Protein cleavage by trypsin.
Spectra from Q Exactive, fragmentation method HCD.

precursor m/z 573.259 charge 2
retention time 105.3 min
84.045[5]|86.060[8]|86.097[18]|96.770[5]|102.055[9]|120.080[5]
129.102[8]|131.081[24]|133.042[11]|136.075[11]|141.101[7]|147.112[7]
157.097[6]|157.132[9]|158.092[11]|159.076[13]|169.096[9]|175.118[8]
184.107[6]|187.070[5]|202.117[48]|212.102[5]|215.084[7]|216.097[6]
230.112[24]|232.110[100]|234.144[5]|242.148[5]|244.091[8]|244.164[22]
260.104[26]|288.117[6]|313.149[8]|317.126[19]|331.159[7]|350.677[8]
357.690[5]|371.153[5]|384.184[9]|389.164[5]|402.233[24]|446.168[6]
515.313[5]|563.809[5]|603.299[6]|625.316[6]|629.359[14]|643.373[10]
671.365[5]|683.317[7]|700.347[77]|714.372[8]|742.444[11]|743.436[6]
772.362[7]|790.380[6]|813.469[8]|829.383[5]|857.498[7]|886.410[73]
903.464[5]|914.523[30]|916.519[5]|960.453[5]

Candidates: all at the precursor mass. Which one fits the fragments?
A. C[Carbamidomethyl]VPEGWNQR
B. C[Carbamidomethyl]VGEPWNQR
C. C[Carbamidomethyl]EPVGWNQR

Best fit: B
Number of matched b and y ions: 4 for A, 9 for B and 2 for C.

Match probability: 99%
Fragment assignments: {"E-H2O immonium": 84.045, "E immonium": 102.055, "internal VG-CO": 129.102, "a1": 133.042, "internal VG": 157.097, "y1-NH3": 158.092, "internal GE-CO": 159.076, "y1": 175.118, "internal GE": 187.070, "a2": 232.110, "b2": 260.104, "b3": 317.126, "y5++": 350.677, "b4": 446.168, "y4": 603.299, "y5-NH3": 683.317, "y5": 700.347, "y6": 829.383, "y7": 886.410}